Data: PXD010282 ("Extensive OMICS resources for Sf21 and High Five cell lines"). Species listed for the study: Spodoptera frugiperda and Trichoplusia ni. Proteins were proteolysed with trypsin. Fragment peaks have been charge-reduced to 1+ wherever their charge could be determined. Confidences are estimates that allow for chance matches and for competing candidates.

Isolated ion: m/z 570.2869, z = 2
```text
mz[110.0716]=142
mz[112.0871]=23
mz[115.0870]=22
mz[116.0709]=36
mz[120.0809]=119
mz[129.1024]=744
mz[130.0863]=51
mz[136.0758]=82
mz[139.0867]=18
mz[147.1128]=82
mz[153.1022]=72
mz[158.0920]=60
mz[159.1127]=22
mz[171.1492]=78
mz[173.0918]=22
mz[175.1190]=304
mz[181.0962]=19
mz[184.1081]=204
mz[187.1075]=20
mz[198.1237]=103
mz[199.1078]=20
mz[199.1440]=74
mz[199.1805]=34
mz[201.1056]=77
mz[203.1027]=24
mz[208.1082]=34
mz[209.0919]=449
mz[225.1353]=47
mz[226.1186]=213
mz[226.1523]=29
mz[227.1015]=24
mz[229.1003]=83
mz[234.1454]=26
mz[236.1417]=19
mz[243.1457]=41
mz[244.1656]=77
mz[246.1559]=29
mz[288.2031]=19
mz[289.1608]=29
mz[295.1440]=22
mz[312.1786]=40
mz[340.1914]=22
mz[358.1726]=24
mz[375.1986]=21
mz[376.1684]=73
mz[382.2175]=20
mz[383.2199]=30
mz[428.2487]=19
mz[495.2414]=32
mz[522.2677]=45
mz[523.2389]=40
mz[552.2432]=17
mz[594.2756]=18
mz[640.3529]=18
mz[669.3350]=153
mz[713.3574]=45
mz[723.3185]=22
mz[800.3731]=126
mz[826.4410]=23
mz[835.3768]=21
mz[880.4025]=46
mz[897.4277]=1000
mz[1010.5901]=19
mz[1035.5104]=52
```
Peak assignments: 175.1190 = y1; 375.1986 = y3; 522.2677 = y4; 669.3350 = y5; 800.3731 = y6; 897.4277 = y7; 243.1457 = b2; 158.0920 = y1-NH3; 358.1726 = y3-NH3; 880.4025 = y7-NH3; 225.1353 = b2-H2O; 226.1186 = b2-NH3; 201.1056 = internal PM-CO; 229.1003 = internal PM; 295.1440 = internal FF; 376.1684 = internal PMF; 523.2389 = internal PMFF; 594.2756 = internal PMFFA; 723.3185 = internal PMFFAE; 112.0871 = imm(R-NH3); 120.0809 = imm(F)
Rank 1: NKPMFFAER
Match probability: 0.99
Runners-up: none in contention
PTMs: none | Calculated monoisotopic mass: 1138.5593 Da | Precursor error: -0.1 ppm | Matched intensity: 46% | Cleavages seen: 6 of 8 | Precursor neutral mass: 1138.559 Da | Residues whose order the peaks leave open: N1-K2, A7-E8